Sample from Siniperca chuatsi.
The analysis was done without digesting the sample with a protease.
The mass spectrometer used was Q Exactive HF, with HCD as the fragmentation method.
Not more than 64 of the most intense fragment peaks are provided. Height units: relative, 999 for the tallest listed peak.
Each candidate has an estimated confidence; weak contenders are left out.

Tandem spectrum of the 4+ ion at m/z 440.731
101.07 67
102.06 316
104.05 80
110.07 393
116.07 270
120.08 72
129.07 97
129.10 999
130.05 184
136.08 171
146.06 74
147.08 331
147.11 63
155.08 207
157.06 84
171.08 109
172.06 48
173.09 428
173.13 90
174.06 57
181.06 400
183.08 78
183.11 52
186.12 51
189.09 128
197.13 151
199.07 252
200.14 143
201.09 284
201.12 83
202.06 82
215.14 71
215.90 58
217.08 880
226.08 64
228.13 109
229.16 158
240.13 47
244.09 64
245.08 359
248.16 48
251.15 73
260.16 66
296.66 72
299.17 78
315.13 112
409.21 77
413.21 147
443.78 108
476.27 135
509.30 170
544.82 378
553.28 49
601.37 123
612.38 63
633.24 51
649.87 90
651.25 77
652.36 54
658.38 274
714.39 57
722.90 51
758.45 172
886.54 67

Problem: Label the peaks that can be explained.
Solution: y1 +Q = 147.08; y2 +L = 260.16; y7 = 758.45; y8 +K = 886.54; y8^2+ = 443.78; y9^2+ +M = 509.30; y10^2+ +A = 544.82; y12^2+ +NL = 658.38; y13^2+ +E = 722.90; b2 +DE = 245.08; y1-H2O = 129.07; y1-NH3 = 130.05; y12-NH3^2+ = 649.87; y13-NH3^2+ = 714.39; a2 = 217.08; int(NLA) = 299.17; int(AEN) = 315.13; Q immonium = 101.07; E immonium = 102.06; M immonium = 104.05

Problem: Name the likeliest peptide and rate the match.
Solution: DEAENLAMKGGKKQLQ
Chance of being right: 0.99
Also possible: none found

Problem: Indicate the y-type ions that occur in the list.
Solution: y1, y2, y7, y8, y9, y10, y12 and y13.

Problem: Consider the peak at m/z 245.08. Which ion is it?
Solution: m/z 245.08 is due to b2, that is, the first 2 residues (DE), charge 1+.

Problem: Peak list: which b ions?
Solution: b2.

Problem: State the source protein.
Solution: Fast skeletal muscle myosin heavy chain isoform 2 (G0YU49), residues 1801 to 1816; it is shared, with other genes numbering 3.